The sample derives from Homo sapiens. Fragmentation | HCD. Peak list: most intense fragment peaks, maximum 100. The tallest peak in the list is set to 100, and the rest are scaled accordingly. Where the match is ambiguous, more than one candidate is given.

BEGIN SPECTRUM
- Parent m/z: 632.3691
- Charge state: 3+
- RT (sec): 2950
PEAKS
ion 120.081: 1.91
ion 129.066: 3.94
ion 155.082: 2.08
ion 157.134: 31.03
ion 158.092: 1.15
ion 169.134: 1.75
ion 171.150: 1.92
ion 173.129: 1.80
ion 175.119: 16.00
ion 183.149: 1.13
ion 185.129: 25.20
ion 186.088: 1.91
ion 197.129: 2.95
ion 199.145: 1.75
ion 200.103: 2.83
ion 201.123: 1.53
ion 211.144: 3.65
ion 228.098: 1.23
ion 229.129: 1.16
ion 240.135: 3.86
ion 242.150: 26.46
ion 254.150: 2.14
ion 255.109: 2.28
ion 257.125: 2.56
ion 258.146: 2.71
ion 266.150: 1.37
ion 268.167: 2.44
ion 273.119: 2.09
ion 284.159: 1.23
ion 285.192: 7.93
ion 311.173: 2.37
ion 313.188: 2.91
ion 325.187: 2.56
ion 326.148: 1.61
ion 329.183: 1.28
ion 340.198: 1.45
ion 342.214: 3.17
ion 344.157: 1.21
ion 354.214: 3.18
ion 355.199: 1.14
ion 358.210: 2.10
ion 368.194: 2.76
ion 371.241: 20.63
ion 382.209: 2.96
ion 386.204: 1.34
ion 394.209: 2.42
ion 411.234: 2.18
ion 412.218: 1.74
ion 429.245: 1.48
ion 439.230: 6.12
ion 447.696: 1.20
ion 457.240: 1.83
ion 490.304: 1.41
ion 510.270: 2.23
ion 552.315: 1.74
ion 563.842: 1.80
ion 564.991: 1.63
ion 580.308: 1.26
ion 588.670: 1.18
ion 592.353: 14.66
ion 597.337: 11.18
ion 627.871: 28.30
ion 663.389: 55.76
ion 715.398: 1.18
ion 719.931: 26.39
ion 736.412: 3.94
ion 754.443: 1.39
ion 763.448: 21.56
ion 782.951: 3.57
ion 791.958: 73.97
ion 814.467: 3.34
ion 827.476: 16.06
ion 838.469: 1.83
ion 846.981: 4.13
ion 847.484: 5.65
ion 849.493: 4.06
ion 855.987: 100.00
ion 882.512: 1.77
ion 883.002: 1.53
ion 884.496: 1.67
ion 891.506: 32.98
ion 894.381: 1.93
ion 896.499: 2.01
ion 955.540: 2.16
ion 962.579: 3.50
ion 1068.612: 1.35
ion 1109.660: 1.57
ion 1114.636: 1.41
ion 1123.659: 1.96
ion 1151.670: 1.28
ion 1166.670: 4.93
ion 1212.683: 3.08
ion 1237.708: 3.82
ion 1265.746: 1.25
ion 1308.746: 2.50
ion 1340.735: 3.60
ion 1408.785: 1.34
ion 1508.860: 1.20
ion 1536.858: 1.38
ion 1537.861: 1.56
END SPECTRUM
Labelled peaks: 175.12 = y1, 371.24 = y3, 597.34 = y5, 490.30 = y8 2+, 563.84 = y9 2+, 592.35 = y10 2+, 627.87 = y11 2+, 663.39 = y12 2+, 719.93 = y13 2+, 763.45 = y14 2+, 791.96 = y15 2+, 827.48 = y16 2+, 855.99 = y17 2+, 891.51 = y18 2+, 185.13 = b2, 242.15 = b3, 313.19 = b4, 457.24 = b6, 158.09 = y1-NH3, 354.21 = y3-NH3, 580.31 = y5-NH3, 736.41 = y6-NH3, 849.49 = y7-NH3, 962.58 = y8-NH3, 1166.67 = y10-NH3, 1237.71 = y11-NH3, 1308.75 = y12-NH3, 1508.86 = y14-NH3, 754.44 = y14-H2O 2+, 782.95 = y15-H2O 2+, 846.98 = y17-H2O 2+, 883.00 = y18-NH3 2+, 439.23 = b6-H2O, 552.32 = b7-H2O, 157.13 = a2, 285.19 = a4, 429.25 = a6, 129.07 = internal AG, 169.13 = internal PV-CO, 173.13 = internal SL-CO, 186.09 = internal GAG, 197.13 = internal PV, 200.10 = internal AGA, 201.12 = internal SL, 240.14 = internal GSL-H2O, 257.13 = internal AGAG, 258.15 = internal GSL, 273.12 = internal GAGS, 329.18 = internal AGSL, 120.08 = F immonium, 847.48 = y17-H2O 2+ iso1
First choice: LAGAGSLAAGFLLRPEPVR
Confidence: high, 99%
Modified residues: none
Theoretical neutral mass: 1894.0789 Da
Precursor error: +3.5 ppm
Share of listed intensity explained: 87%
Organism: Homo sapiens
Neutral mass: 1894.085 Da